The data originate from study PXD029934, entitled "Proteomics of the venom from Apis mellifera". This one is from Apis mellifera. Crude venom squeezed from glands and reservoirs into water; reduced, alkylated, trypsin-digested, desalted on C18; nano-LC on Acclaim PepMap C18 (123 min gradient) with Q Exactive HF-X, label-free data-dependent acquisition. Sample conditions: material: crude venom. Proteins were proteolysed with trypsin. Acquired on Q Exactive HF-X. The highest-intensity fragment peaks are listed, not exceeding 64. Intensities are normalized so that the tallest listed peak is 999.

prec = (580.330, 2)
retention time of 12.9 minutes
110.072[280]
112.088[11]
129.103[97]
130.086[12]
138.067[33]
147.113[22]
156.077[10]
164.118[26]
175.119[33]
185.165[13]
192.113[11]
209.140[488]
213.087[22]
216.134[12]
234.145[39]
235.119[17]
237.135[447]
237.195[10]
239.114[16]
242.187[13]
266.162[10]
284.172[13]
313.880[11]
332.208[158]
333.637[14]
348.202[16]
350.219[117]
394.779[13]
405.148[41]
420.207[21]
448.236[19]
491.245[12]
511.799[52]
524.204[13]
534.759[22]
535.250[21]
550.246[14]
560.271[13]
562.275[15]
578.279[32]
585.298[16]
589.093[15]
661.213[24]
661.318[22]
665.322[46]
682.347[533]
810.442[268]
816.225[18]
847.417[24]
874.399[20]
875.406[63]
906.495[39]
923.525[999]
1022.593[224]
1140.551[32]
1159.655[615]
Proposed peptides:
1. HVIKPHIC(cam)R (very strong)
PTMs: carbamidomethylation on C8
Elemental formula: C51H86N18O11S
Intensity explained: 84%
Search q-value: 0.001
Neutral mass: 1158.645 Da
Residues whose order the peaks leave open: I7-C8
Ion assignments:
ion	m/z
imm. H	110.072
imm. R-NH3	112.088
y1+	175.119
a2+	209.140
internal-PH	235.119
b2+	237.135
internal-IK	242.187
b3-H2O+	332.208
b6-NH3++	348.202
b3+	350.219
y3+	448.236
y8++	511.799
y4+	585.298
y5-NH3+	665.322
y5+	682.347
y6+	810.442
y7-NH3+	906.495
y7+	923.525
y8+	1022.593
precursor+	1159.655